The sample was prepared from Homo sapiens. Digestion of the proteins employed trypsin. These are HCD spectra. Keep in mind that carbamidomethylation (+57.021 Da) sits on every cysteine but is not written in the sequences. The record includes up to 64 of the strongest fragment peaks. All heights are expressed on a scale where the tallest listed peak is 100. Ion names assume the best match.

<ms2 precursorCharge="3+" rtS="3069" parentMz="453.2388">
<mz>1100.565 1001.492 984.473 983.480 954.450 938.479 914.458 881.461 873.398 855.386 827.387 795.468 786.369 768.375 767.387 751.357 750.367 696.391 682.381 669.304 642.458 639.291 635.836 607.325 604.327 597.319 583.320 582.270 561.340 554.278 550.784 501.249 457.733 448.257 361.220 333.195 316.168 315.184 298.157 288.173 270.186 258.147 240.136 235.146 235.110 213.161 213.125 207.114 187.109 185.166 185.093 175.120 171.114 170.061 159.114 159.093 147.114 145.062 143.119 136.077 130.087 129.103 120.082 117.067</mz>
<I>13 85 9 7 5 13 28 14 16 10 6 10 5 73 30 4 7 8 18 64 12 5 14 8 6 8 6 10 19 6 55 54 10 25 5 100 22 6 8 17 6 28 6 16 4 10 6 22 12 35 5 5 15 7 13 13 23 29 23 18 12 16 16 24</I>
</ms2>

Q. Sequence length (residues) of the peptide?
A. Peptide length = 11 residues.

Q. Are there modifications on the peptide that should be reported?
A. Modifications to report: none.

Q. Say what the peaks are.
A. y1 +K = 147.114 | y2 +W = 333.195 | y4 +RD = 604.327 | y5 +Y = 767.387 | y6 +F = 914.458 | y6(2+) = 457.733 | y7 +S = 1001.492 | y7(2+) = 501.249 | y8 +V = 1100.565 | y8(2+) = 550.784 | y9(2+) +L = 607.325 | y10(2+) +G = 635.836 | b2 +SG = 145.062 | b3 +L = 258.147 | y1-H2O = 129.103 | y1-NH3 = 130.087 | y2-H2O = 315.184 | y2-NH3 = 316.168 | y5-NH3 = 750.367 | y7-H2O = 983.480 | y7-NH3 = 984.473 | b3-H2O = 240.136 | a2 = 117.067 | internal GL-CO = 143.119 | internal VS-CO = 159.114 | internal GL = 171.114 | internal LV-CO = 185.166 | internal VS = 187.109 | internal SF-CO = 207.114 | internal LV = 213.161 | internal SF = 235.110 | internal SFYR = 554.278 | internal FYRD = 582.270 | imm F = 120.082 | imm Y = 136.077 | imm W = 159.093

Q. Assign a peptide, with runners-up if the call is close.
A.
  SGLVSFYRDWK | 99%

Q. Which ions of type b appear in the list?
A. b2 and b3.

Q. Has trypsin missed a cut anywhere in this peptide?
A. Missed cleavages: 1; C-terminal to R8.

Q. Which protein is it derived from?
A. Angiopoietin-related protein 7 (ANGPTL7, O43827), residues 179 to 189.